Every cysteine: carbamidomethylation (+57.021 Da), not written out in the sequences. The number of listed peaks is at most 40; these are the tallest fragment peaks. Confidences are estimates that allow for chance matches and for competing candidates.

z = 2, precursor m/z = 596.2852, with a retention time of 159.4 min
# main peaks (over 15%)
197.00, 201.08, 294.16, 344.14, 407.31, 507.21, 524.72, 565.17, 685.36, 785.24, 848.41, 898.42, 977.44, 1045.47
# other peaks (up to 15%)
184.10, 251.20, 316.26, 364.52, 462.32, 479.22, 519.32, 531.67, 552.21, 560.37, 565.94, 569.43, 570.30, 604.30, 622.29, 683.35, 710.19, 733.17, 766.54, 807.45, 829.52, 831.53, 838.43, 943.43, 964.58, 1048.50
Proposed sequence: [Acetyl]-TAEYDYLFK
Posterior probability: 0.99
Mods: acetylation on the N-terminus
Formula: C57H78N10O18
Theoretical neutral mass: 1190.5496 Da
Share of listed intensity explained: 72%
Bonds covered: 8 of 8
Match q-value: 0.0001
Order not shown by the fragments: none
Peak labels: [(197.00, "b2-H2O"), (294.16, "y2"), (316.26, "a3"), (344.14, "b3"), (407.31, "y3"), (479.22, "a4"), (507.21, "b4"), (524.72, "y8^2+"), (570.30, "y4"), (604.30, "b5-H2O"), (622.29, "b5"), (685.36, "y5"), (785.24, "b6"), (831.53, "y6-NH3"), (848.41, "y6"), (898.42, "b7"), (977.44, "y7"), (1045.47, "b8"), (1048.50, "y8")]

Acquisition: Organism of origin: Leishmania donovani. Sample details: strain: HU3; material: promastigote cells; time: mid-logarithmic growth phase; medium: RPMI with 10% fetal bovine serum and hemin. Proteins were digested with trypsin. The instrument was LTQ Orbitrap Velos. Low-resolution MS/MS; allow 0.5 m/z on fragment masses.